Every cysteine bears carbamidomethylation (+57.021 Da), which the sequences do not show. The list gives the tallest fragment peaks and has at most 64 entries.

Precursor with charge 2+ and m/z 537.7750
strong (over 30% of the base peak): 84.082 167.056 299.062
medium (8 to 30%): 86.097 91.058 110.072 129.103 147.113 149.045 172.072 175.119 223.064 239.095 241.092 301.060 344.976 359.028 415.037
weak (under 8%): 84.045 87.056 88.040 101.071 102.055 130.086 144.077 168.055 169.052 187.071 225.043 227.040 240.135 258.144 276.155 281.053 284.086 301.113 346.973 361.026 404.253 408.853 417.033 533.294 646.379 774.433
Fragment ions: y1 = 147.11; y2 = 276.16; y3 = 404.25; y4 = 533.29; y5 = 646.38; y6 = 774.43; b2 = 172.07; b3 = 301.11; y1-H2O = 129.10; y1-NH3 = 130.09; y2-H2O = 258.14; b3-NH3 = 284.09; a1 = 87.06; a2 = 144.08; immonium E-H2O = 84.05; immonium K-NH3 = 84.08; immonium L/I = 86.10; immonium Q = 101.07; immonium E = 102.06
First choice: NGEQIEKEK [fairly high]
Formula: C44H75N13O18
Error: +0.1 ppm
Matched intensity: 29%
Bond coverage: 7 of 8
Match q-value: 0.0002
Residues whose order the peaks leave open: N1-G2

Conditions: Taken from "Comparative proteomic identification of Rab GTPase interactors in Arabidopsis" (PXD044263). The material is from Arabidopsis thaliana. Experimental condition: strain: Col-0; material: roots; treatment: naphthyl acetic acid; dose: 5 µM; time: 3 days after treatment (17 days growth); medium: 0.3x Murashige and Skoog, 1% sucrose, liquid; extract: anti-GFP co-immunoprecipitation of crosslinked microsomes. Digestion protease: trypsin. Run on Q Exactive.